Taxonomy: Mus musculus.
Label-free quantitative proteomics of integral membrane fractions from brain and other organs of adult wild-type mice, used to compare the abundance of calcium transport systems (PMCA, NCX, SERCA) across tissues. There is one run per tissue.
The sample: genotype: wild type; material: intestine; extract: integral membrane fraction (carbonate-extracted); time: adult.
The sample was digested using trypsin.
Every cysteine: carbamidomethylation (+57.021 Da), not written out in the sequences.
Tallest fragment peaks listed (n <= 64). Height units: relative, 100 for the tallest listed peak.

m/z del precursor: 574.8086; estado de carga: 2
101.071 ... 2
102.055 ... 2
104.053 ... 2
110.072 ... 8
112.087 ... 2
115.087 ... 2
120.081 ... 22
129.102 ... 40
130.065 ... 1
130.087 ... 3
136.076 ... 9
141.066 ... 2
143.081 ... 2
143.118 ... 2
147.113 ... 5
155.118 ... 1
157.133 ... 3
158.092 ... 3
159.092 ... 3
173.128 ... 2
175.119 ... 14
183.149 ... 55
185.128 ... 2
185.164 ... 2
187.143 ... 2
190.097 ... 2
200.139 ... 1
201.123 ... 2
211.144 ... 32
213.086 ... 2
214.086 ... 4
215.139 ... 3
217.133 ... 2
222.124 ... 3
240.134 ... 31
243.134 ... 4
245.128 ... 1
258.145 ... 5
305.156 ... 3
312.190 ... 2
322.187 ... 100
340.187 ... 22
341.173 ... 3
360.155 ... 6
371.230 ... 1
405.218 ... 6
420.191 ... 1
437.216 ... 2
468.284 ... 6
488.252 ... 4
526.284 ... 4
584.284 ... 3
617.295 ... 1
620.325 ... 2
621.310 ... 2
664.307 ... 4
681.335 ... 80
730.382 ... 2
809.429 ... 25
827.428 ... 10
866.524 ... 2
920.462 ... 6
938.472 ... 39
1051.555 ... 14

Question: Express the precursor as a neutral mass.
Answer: Mass (neutral) 1147.603 Da, computed as (m/z − 1.00728) × 2.

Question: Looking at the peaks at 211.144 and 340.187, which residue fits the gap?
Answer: They sit 129.043 apart, and that matches glutamate (E) (residue mass 129.043).

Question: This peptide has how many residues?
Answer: It contains 9 residues.

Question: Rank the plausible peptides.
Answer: PLEKPFDFR - 99%

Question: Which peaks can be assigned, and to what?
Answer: 102.06 -> immonium E, 112.09 -> immonium R-NH3, 120.08 -> immonium F, 158.09 -> y1-NH3, 175.12 -> y1, 183.15 -> a2, 211.14 -> b2, 215.14 -> int(LE-CO), 217.13 -> int(PF-CO), 240.13 -> int(EK-H2O), 243.13 -> int(LE), 245.13 -> int(PF), 258.15 -> int(EK), 305.16 -> y2-NH3, 312.19 -> a3, 322.19 -> y2, 340.19 -> b3, 341.17 -> y5++, 360.16 -> int(PFD), 371.23 -> int(LEK), 405.22 -> y6++, 420.19 -> y3-NH3, 437.22 -> y3, 468.28 -> b4, 488.25 -> int(KPFD), 526.28 -> y8++, 584.28 -> y4, 664.31 -> y5-NH3, 681.34 -> y5, 809.43 -> y6, 827.43 -> b7, 920.46 -> y7-H2O, 938.47 -> y7, 1051.56 -> y8

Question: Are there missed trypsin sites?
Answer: It has none.

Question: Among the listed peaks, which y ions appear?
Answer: y1, y2, y3, y4, y5, y6, y7 and y8.